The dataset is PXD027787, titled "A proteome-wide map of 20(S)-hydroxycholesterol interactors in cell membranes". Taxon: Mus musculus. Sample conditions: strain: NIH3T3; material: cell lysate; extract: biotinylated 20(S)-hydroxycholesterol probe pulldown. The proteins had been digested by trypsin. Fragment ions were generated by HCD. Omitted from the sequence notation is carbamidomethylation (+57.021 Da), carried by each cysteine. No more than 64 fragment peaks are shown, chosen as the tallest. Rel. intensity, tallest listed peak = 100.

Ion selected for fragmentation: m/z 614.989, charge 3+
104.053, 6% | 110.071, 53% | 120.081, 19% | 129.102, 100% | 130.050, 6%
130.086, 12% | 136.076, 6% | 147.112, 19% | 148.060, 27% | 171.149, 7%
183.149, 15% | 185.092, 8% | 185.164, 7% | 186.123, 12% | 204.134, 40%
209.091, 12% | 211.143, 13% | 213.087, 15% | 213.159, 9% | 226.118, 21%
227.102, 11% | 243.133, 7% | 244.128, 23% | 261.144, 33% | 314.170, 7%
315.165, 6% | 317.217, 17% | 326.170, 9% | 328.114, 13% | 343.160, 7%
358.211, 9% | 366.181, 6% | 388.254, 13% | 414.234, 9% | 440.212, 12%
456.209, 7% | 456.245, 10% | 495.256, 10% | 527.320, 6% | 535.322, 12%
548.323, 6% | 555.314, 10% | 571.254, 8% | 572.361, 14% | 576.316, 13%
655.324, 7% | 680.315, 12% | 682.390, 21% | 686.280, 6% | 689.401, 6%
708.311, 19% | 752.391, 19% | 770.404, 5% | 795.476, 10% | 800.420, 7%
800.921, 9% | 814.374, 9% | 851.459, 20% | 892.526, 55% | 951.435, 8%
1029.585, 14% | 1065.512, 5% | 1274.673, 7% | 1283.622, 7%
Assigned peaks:
147.112  y1
204.134  y2
317.217  y3
388.254  y4
535.322  y5
682.390  y6
795.476  y7
892.526  y8
1029.585  y9
1274.673  y11
800.420  y14(2+)
244.128  b2
456.209  b4
814.374  b7
951.435  b8
129.102  y1-H2O
130.086  y1-NH3
186.123  y2-H2O
226.118  b2-H2O
227.102  b2-NH3
183.149  PL-CO internal
185.092  DP-CO internal
211.143  PL internal
213.087  DP internal
326.170  PDI internal
328.114  DPD internal
343.160  DIN internal
358.211  PLF internal
366.181  FFA internal
440.212  PDIN internal
571.254  PDINM internal
576.316  PLFFA internal
689.401  PLFFAL internal
708.311  PDINMH internal
104.053  immonium M
110.071  immonium H
120.081  immonium F
800.921  y14(2+) M+1
Proposed sequence: KDPDINMHPLFFALGK
Probability correct: 0.99
Molecular formula: C86H131N21O22S; Share of listed intensity explained: 71%; Bond coverage: 12 of 15; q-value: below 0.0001; Source protein: Acyl-CoA (8-3)-desaturase (Fads1, Q920L1); Residues: 231-246; Observed mass: 1841.945 Da; Residues whose order the peaks leave open: K1-D2, P3-D4, N6-M7